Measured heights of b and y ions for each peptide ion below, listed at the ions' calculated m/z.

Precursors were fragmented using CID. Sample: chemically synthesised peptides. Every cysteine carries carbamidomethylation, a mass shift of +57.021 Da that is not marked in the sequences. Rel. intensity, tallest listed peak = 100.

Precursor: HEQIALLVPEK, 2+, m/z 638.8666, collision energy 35
1139.667   17 "y10"
1130.620   3 "b10"
1010.624   38 "y9"
904.525   100 "b8"
882.566   16 "y8"
805.457   34 "b7"
769.482   21 "y7"
698.445   8 "y6"
692.373   15 "b6"
585.361   9 "y5"
579.289   9 "b5"
570.337   2 "y10++"
565.814   2 "b10++"
508.251   11 "b4"
472.277   17 "y4"
403.232   1 "b7++"
395.167   4 "b3"
373.208   84 "y3"
276.155   3 "y2"
267.109   13 "b2"

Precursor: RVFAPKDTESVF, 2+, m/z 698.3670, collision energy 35
1239.626   1 "y11"
1131.579   2 "b10"
1044.547   11 "b9"
993.489   2 "y9"
922.452   12 "y8"
915.505   5 "b8"
814.457   30 "b7"
699.430   5 "b6"
615.828   46 "b11++"
582.277   2 "y5"
571.335   13 "b5"
566.293   9 "b10++"
522.777   13 "b9++"
474.282   100 "b4"
458.256   4 "b8++"
407.732   8 "b7++"
403.245   19 "b3"
256.177   3 "b2"

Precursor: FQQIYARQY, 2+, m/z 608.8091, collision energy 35
1035.537   5 "b8"
941.484   100 "y7"
907.478   29 "b7"
813.425   50 "y6"
751.377   17 "b6"
700.341   91 "y5"
680.340   17 "b5"
537.278   41 "y4"
535.275   7 "y8++"
518.272   63 "b8++"
517.277   39 "b4"
471.246   5 "y7++"
466.241   34 "y3"
454.243   5 "b7++"
404.193   31 "b3"
310.140   7 "y2"
276.134   39 "b2"

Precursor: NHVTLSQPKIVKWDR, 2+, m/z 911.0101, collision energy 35
1646.901   30 "b14"
1569.911   13 "y13"
1531.874   2 "b13"
1470.843   54 "y12"
1369.795   18 "y11"
1345.795   5 "b12"
1256.711   62 "y10"
1217.700   10 "b11"
1169.679   25 "y9"
1118.632   4 "b10"
1041.620   100 "y8"
1005.548   3 "b9"
877.453   5 "b8"
853.989   26 "y14++"
823.954   4 "b14++"
816.473   7 "y6"
785.459   39 "y13++"
780.400   22 "b7"
735.925   27 "y12++"
703.389   20 "y5"
652.341   10 "b6"
609.354   2 "b11++"
604.320   19 "y4"
565.309   7 "b5"
521.314   2 "y8++"
476.225   10 "y3"
452.225   5 "b4"
390.704   3 "b7++"
351.178   20 "b3"
290.146   1 "y2"

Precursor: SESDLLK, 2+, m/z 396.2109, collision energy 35
704.383   2 "y6"
645.309   3 "b6"
575.340   100 "y5"
488.308   3 "y4"
419.141   1 "b4"
373.281   3 "y3"
304.114   1 "b3"
260.197   2 "y2"
217.082   44 "b2"
147.113   3 "y1"

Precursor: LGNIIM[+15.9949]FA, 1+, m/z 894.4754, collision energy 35
805.428   100 "b7"
781.391   1 "y7"
724.370   32 "y6"
658.359   75 "b6"
610.327   4 "y5"
511.324   38 "b5"
497.243   28 "y4"
398.240   18 "b4"
384.159   24 "y3"
285.156   7 "b3"

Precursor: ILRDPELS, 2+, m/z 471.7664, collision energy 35
837.483   9 "b7"
724.399   43 "b6"
716.357   7 "y6"
560.256   2 "y5"
498.303   6 "b4"
445.229   6 "y4"
419.245   100 "b7++"
415.224   1 "y7++"
383.277   3 "b3"
362.703   15 "b6++"
227.175   4 "b2"
219.134   8 "y2"

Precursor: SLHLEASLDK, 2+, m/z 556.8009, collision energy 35
966.489   5 "b9"
912.479   8 "y8"
775.420   28 "y7"
738.378   1 "b7"
662.336   16 "y6"
651.346   3 "b6"
580.309   3 "b5"
533.293   6 "y5"
513.285   3 "y9++"
462.256   3 "y4"
456.743   100 "y8++"
451.266   5 "b4"
338.182   11 "b3"
262.140   2 "y2"

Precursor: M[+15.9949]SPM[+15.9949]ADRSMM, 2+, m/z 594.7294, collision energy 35
1039.401   6 "b9"
954.384   32 "y8"
908.360   7 "b8"
857.331   3 "y7"
821.328   7 "b7"
710.296   6 "y6"
665.227   6 "b6"
639.259   6 "y5"
550.200   7 "b5"
524.232   8 "y4"
521.212   8 "y9++"
520.204   54 "b9++"
479.163   7 "b4"
477.696   100 "y8++"
454.684   7 "b8++"
429.169   1 "y7++"
411.168   7 "b7++"
368.131   1 "y3"
281.099   3 "y2"
235.075   10 "b2"

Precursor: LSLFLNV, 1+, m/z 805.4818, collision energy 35
692.398   5 "y6"
688.403   100 "b6"
605.366   36 "y5"
574.360   93 "b5"
492.282   23 "y4"
461.276   69 "b4"
345.213   19 "y3"
314.207   9 "b3"
232.129   2 "y2"

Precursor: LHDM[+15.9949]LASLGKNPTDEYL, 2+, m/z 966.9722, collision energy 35
1682.794   7 "y15"
1567.767   2 "y14"
1509.737   6 "b14"
1420.732   3 "y13"
1394.710   3 "b13"
1307.648   8 "y12"
1293.662   2 "b12"
1236.611   14 "y11"
1196.609   17 "b11"
1149.579   6 "y10"
1082.566   14 "b10"
1036.495   25 "y9"
979.473   5 "y8"
954.471   7 "b9"
910.430   10 "y16++"
901.425   100 "b16++"
897.450   27 "b8"
851.378   13 "y7"
841.901   1 "y15++"
819.893   39 "b15++"
784.366   10 "b7"
755.372   30 "b14++"
737.335   30 "y6"
697.334   19 "b6"
647.335   3 "b12++"
640.282   1 "y5"
626.297   6 "b5"
541.787   2 "b10++"
539.235   2 "y4"
513.213   2 "b4"
366.177   3 "b3"

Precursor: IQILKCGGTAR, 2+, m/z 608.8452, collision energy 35
1042.571   7 "b10"
975.540   80 "y9"
971.534   7 "b9"
870.487   6 "b8"
862.456   92 "y8"
813.465   2 "b7"
756.444   9 "b6"
749.372   88 "y7"
621.277   100 "y6"
596.413   4 "b5"
552.303   32 "y10++"
521.789   4 "b10++"
488.274   67 "y9++"
486.271   6 "b9++"
468.318   14 "b4"
461.247   30 "y5"
431.732   23 "y8++"
407.236   3 "b7++"
404.225   4 "y4"
375.190   9 "y7++"
355.234   59 "b3"
347.204   3 "y3"
311.142   2 "y6++"
298.710   1 "b5++"
246.156   4 "y2"
242.150   69 "b2"
175.119   2 "y1"